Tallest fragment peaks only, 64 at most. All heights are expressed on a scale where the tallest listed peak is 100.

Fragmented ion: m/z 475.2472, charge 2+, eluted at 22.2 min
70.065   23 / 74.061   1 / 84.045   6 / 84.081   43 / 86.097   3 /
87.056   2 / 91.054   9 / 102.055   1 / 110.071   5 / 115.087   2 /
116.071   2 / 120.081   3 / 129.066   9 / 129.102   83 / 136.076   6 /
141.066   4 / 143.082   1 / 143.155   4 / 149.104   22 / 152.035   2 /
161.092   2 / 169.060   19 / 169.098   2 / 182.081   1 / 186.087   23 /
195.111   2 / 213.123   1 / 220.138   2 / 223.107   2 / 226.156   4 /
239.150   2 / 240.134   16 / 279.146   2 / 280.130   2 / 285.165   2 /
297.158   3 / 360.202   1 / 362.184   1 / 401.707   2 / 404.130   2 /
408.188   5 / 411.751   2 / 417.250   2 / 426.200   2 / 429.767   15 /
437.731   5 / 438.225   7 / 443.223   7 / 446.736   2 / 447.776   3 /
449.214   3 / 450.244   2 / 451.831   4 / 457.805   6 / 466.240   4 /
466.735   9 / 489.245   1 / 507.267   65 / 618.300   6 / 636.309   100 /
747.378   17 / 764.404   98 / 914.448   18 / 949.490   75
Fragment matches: [(84.045, "immonium E-H2O"), (84.081, "immonium K-NH3"), (102.055, "immonium E"), (120.081, "immonium F"), (129.066, "int(GA)"), (169.060, "b2-NH3"), (186.087, "b2"), (223.107, "y2"), (285.165, "int(GAR)"), (297.158, "b3-NH3"), (362.184, "y3-NH3"), (426.200, "b4-NH3"), (437.731, "y8-H2O²⁺"), (438.225, "y8-NH3²⁺"), (443.223, "b4"), (446.736, "y8²⁺"), (450.244, "y4"), (466.240, "parent-H2O²⁺"), (466.735, "parent-NH3²⁺"), (507.267, "y5"), (618.300, "y6-H2O"), (636.309, "y6"), (747.378, "y7-NH3"), (764.404, "y7")]
Ranking:
* GQKEGARGF [99%]
Mods: none | Calculated mass: 948.4777 Da | Protein match: Insulin-degrading enzyme (IDE, P14735) | Precursor neutral mass: 948.480 Da | Stretches of unproven order: A6-R7, G8-F9

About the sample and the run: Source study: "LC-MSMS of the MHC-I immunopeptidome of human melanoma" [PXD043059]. Taxon: Homo sapiens. Recorded for this sample: extract: MHC class I immunoprecipitated peptides. Digestion enzyme: none used. These spectra were measured on orbitrap.